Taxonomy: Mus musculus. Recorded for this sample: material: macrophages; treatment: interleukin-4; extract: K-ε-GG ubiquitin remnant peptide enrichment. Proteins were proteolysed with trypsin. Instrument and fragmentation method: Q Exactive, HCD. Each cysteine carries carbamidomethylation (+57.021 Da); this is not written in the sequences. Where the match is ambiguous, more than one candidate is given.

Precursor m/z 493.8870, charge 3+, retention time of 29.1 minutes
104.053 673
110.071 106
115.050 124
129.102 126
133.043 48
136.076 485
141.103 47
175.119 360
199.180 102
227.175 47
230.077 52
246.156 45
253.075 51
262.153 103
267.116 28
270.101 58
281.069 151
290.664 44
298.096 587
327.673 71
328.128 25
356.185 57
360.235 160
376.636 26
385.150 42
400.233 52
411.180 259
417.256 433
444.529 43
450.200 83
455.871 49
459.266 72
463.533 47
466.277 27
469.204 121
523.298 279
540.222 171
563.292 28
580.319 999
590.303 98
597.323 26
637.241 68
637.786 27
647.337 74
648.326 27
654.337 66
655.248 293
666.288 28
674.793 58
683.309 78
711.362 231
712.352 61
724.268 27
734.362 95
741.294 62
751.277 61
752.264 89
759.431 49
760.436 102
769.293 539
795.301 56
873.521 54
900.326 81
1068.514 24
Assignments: 104.053 (imm. M), 110.071 (imm. H), 133.043 (a1), 136.076 (imm. Y), 175.119 (y1), 230.077 (internal DN), 270.101 (a2), 290.664 (y3²⁺), 298.096 (b2), 328.128 (b5²⁺), 356.185 (y4²⁺), 376.636 (b6-NH3²⁺), 385.150 (b6²⁺), 400.233 (y2-NH3), 411.180 (b3), 417.256 (y2), 540.222 (b4), 563.292 (y3-NH3), 580.319 (y3), 637.241 (b5-H2O), 655.248 (b5), 711.362 (y4), 741.294 (a6), 751.277 (b6-H2O), 752.264 (b6-NH3), 769.293 (b6), 900.326 (b7)
Match: CHLEDNMYK(gg)R 0.99
Modifications: a diglycine remnant of ubiquitin on K9
Matched intensity: 68%
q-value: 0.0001
From protein: Integrin beta-2 (Itgb2, P11835)
Location: 287-296
Order not fixed by the main ion series: C1-H2